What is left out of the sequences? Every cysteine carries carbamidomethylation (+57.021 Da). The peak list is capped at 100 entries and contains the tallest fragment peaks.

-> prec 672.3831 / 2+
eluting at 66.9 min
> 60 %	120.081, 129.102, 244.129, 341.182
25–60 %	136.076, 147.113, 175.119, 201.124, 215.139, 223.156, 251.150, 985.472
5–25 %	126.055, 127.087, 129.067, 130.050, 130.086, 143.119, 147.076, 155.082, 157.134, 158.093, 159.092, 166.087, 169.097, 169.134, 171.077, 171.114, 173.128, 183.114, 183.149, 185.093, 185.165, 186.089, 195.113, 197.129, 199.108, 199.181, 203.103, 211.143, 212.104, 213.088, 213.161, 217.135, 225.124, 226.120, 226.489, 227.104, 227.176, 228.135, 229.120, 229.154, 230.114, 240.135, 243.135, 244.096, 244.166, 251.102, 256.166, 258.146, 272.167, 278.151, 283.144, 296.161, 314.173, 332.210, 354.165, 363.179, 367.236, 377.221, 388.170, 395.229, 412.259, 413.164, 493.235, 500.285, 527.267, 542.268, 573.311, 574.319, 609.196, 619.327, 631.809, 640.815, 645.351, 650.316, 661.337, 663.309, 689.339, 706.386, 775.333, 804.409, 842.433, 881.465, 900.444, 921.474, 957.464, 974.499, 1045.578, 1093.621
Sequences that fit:
1) HIVIYDTLIEK (90%)
Modifications: none; Chemical formula: C63H102N14O18; Calculated mass: 1342.7497 Da; Precursor error: +1.5 ppm; Intensity explained: 17%; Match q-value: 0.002; From protein: CAAX prenyl protease (STE24, A0ABP0BGU2); Observed mass: 1342.752 Da
Fragment assignments: y1 147.11; y7 881.47; y9 1093.62; b2 251.15; b7 842.43; y1-H2O 129.10; y1-NH3 130.09; y2-H2O 258.15; b3-H2O 332.21; a2 223.16; imm(Y) 136.08

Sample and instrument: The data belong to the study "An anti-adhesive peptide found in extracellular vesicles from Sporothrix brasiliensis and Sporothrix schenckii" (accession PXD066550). Organism(s): Sporothrix sp. The protease here was trypsin. MS instrument: Orbitrap Exploris 480 | fragmentation: HCD.